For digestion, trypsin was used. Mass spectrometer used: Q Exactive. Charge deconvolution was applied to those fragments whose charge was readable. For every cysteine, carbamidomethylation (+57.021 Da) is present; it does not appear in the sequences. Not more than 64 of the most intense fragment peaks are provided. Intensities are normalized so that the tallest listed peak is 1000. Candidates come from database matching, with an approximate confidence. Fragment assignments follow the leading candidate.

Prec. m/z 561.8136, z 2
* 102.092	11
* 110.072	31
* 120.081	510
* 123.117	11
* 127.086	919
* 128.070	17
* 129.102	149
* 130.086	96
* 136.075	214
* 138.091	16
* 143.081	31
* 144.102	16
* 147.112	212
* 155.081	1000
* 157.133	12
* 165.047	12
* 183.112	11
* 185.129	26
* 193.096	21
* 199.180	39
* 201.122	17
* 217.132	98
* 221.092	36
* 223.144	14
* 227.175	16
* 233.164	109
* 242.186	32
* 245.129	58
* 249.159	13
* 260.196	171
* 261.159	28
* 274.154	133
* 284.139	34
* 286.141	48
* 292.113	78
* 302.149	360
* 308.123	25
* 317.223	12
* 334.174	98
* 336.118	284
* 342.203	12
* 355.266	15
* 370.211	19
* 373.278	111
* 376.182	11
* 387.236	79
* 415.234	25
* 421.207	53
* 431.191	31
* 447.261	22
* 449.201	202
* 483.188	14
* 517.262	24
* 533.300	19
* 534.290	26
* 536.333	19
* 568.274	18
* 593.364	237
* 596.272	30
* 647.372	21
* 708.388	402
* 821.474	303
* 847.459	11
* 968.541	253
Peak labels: -
Leading candidate: no peptide assigned
Observed mass: 1121.613 Da